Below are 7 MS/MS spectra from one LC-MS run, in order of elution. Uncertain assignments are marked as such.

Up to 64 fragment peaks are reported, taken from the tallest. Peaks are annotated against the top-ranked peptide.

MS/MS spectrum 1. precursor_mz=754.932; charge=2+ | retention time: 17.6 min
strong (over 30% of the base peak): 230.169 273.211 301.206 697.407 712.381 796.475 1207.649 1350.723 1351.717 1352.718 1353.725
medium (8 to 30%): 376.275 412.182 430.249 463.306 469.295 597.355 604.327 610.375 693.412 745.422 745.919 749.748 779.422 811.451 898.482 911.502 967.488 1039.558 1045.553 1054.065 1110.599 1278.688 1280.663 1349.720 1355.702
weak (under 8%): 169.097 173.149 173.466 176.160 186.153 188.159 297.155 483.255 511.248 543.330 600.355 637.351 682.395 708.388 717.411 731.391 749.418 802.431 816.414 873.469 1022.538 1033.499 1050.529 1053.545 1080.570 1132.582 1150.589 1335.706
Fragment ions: y1 at 376.275, y2 at 463.306, y3 at 610.375, y4 at 697.407, y5 at 796.475, y6 at 911.502, y7 at 1039.558, y8 at 1110.599, y9 at 1207.649, y9^2 at 604.327, b1 at 301.206, b3 at 469.295, b4 at 597.355, b5 at 712.381, b6 at 811.451, b7 at 898.482, b8 at 1045.553, b9 at 1132.582, y7-NH3 at 1022.538, a1 at 273.211, precursor-H2O^2 at 745.422, precursor-NH3^2 at 745.919, PA internal at 169.097, PAQ internal at 297.155, PAQD internal at 412.182, PAQDV internal at 511.248, tag ion at 230.169
Assignment: [TMT6plex]-APAQDVSFSK[TMT6plex] selected as M+1 [99%]

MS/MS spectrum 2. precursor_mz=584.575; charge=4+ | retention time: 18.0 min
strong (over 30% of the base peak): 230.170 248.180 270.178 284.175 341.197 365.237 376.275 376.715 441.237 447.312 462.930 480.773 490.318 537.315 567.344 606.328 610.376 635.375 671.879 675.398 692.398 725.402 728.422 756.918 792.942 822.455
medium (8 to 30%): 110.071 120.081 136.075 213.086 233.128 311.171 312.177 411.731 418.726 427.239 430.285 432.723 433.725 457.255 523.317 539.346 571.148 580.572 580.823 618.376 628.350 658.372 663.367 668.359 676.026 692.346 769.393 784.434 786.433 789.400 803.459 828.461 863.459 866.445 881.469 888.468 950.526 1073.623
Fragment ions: y1 at 376.275, y2 at 447.312, y3 at 610.376, y4 at 725.402, y5 at 822.455, y5^2 at 411.731, b4^2 at 480.773, b5 at 1073.623, b5^2 at 537.315, b7^2 at 635.375, b8^2 at 692.398, b9^2 at 756.918, y2-NH3 at 430.285, PVN internal at 311.171, immonium Y at 136.075, tag ion at 230.170
Assignment: [TMT6plex]-K[TMT6plex]DEELPVNEPDYAK[TMT6plex] selected as M+1 [99%]

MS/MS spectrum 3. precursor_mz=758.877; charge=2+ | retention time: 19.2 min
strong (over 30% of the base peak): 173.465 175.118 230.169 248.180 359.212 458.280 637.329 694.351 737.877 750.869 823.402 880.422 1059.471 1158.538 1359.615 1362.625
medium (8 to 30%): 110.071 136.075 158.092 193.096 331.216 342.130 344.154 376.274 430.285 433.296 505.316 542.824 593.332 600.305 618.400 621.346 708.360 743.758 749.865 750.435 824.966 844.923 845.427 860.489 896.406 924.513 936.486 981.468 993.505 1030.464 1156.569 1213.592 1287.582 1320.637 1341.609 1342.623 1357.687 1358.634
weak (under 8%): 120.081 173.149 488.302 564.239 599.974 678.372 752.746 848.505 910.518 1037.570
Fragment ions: y1 at 175.118, y5 at 637.329, y7 at 896.406, y8 at 1059.471, y9 at 1158.538, b1 at 359.212, b2 at 458.280, b3 at 621.346, b5 at 880.422, b6 at 993.505, b7 at 1156.569, b8 at 1213.592, b9 at 1342.623, y1-NH3 at 158.092, y3-NH3 at 344.154, a1 at 331.216, a2 at 430.285, precursor-H2O^2 at 749.865, immonium Y at 136.075, tag ion at 230.169
Assignment: [TMT6plex]-EVYSD[Carbamidomethyl]LYGER [45%]; [TMT6plex]-EVYSDLYGE[Carbamidomethyl]R [20%]

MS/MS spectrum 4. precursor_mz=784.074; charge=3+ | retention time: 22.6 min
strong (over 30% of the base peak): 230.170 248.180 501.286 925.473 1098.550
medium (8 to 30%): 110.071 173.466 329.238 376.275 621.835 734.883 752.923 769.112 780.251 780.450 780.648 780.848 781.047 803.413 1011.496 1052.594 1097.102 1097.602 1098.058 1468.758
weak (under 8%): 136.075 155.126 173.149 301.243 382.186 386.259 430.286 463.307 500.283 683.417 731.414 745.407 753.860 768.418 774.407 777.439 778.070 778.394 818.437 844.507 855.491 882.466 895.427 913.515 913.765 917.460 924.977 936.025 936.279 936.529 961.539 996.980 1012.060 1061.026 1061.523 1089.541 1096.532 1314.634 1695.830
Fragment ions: y1 at 376.275, y2 at 463.307, y6 at 844.507, y11 at 1468.758, y11^2 at 734.883, y12^2 at 803.413, y14^2 at 925.473, y16^2 at 1011.496, b1 at 329.238, b2 at 386.259, b3 at 501.286, b5 at 745.407, b6 at 882.466, b11^2 at 753.860, a1 at 301.243, precursor-H2O^3 at 778.070, precursor-NH3^3 at 778.394, PFH internal at 382.186, immonium H at 110.071, tag ion at 230.170
Assignment: [TMT6plex]-VGDPFHPETFQGPQVSK[TMT6plex] and a sodium ion in place of a proton (+21.982 Da), position not fixed by the fragments [90%]

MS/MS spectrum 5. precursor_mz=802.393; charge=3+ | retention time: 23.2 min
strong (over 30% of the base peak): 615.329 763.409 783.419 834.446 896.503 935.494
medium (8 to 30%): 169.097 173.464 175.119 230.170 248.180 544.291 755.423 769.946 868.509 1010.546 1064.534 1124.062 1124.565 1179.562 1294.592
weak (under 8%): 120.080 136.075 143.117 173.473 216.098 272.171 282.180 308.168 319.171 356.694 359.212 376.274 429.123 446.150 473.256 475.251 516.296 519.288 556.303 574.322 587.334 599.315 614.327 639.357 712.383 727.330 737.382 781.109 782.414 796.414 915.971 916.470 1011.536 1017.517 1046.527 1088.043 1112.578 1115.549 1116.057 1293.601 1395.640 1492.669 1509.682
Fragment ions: y1 at 175.119, y3 at 319.171, y5 at 519.288, y7 at 763.409, y8 at 834.446, y9 at 935.494, y10 at 1064.534, y11 at 1179.562, y12 at 1294.592, y13 at 1395.640, y14 at 1509.682, b1 at 359.212, b2 at 473.256, b3 at 544.291, b4 at 615.329, b5 at 712.383, b6 at 783.419, b7 at 896.503, b8 at 1010.546, y6-NH3 at 599.315, y10-H2O at 1046.527, a3 at 516.296, a4 at 587.334, a6 at 755.423, a7 at 868.509, AP internal at 169.097, NT internal at 216.098, PAI internal at 282.180, NTN[Deamidated]D internal at 446.150, immonium F at 120.080, tag ion at 230.170
Assignment: [TMT6plex]-ENAAPAINTN[Deamidated]DETAFPSLGSR [95%]

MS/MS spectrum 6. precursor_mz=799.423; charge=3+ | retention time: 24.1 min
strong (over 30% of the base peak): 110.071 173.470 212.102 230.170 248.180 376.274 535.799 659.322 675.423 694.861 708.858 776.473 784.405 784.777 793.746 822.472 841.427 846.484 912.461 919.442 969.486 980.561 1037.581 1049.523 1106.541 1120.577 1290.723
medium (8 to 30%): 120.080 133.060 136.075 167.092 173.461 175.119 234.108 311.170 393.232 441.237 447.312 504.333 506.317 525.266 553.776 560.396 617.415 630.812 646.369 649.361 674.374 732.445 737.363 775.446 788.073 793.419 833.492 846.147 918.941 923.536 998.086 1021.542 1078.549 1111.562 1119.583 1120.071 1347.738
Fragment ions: y1 at 376.274, y2 at 447.312, y3 at 560.396, y4 at 675.423, y5 at 776.473, y6 at 923.536, y7 at 980.561, y10 at 1290.723, b1 at 393.232, b2 at 506.317, b4 at 784.405, b5 at 912.461, b6 at 1106.541, b6^2 at 553.776, b8^2 at 659.322, b9^2 at 708.858, b10^2 at 737.363, b13^2 at 918.941, a6 at 1078.549, precursor-H2O^3 at 793.419, precursor-NH3^3 at 793.746, PN internal at 212.102, PNV internal at 311.170, immonium H at 110.071, immonium F at 120.080, immonium Y at 136.075, tag ion at 230.170, b13^2 13C at 919.442
Assignment: [TMT6plex]-YIYDQH[Carbamidomethyl]PNVGFTDLAK[TMT6plex] [40%]; [TMT6plex]-YIYD[Carbamidomethyl]QHPNVGFTDLAK[TMT6plex] [15%]

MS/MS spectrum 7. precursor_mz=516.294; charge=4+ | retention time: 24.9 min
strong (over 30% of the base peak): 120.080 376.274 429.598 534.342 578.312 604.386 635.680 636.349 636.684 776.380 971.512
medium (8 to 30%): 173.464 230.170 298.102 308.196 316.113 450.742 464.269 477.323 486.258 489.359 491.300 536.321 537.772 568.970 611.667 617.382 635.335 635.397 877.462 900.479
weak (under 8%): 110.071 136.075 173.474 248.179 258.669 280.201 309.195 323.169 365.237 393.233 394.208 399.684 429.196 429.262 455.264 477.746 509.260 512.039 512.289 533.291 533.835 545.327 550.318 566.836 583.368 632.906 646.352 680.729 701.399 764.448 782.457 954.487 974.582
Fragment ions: y1 at 376.274, y2 at 477.323, y3 at 534.342, y4 at 635.397, y5 at 782.457, y8^2 at 545.327, b1 at 393.233, b2 at 464.269, b3 at 578.312, b6 at 900.479, b7 at 971.512, y3-H2O^2 at 258.669, y4-H2O at 617.382, y4-H2O^2 at 309.195, y5-H2O at 764.448, y7-H2O at 974.582, y8-H2O^2 at 536.321, b7-NH3 at 954.487, a1 at 365.237, a3 at 550.318, PPL internal at 308.196, PPQ internal at 323.169, PPQA internal at 394.208, PPLF internal at 455.264, immonium F at 120.080, immonium Y at 136.075, tag ion at 230.170
Assignment: [TMT6plex]-YANPPQAPPLFTGTK[TMT6plex] selected as M+2 [99%]

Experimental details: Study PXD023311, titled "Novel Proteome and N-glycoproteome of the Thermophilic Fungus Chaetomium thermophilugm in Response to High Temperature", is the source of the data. Species of origin: Thermochaetoides thermophila. Sample conditions: strain: CGMCC 3.17990; material: mycelium; medium: CCM medium; time: 3 days growth; temperature: 30, 50 and 55 °C mixed in one TMT set; fraction: 5. Proteins were proteolysed with trypsin. For these measurements the instrument was Q Exactive Plus and fragmentation was done by HCD.